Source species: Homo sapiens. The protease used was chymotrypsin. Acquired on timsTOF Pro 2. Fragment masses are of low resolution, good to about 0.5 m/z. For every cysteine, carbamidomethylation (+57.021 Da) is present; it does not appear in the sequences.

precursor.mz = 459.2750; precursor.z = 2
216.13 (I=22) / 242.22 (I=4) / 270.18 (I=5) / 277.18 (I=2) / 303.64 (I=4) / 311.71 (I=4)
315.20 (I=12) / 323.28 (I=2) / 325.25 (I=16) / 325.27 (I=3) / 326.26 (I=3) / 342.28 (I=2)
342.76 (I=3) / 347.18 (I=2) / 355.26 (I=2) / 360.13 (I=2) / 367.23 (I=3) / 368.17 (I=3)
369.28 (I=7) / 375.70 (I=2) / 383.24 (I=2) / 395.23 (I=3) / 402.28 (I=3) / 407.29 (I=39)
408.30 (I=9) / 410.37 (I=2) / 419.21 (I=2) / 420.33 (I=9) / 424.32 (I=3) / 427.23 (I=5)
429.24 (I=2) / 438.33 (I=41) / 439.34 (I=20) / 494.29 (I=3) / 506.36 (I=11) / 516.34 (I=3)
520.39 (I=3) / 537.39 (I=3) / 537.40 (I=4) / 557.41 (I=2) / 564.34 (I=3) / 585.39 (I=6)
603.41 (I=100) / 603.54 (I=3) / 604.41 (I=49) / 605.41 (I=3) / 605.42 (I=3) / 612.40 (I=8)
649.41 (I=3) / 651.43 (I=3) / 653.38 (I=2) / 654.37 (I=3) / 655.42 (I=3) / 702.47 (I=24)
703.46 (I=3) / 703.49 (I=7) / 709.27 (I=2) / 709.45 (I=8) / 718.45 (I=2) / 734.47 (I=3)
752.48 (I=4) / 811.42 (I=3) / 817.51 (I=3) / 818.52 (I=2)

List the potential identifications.
TNVPVKLF
Assignment confidence: almost certain, 99%
Lower-ranked matches: none

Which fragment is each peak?
* 216.13 = b2
* 315.20 = b3
* 395.23 = b4-NH3
* 407.29 = y3
* 408.30 = y3 iso1
* 494.29 = b5-NH3
* 506.36 = y4
* 603.41 = y5
* 702.47 = y6
* 703.46 = y6 iso1
* 734.47 = b7-H2O
* 752.48 = b7

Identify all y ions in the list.
y3, y4, y5 and y6.

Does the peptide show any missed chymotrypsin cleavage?
1, C-terminal to L7.

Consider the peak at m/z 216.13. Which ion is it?
At m/z 216.13 the ion is b2, which denotes the first 2 residues (TN), charge 1+.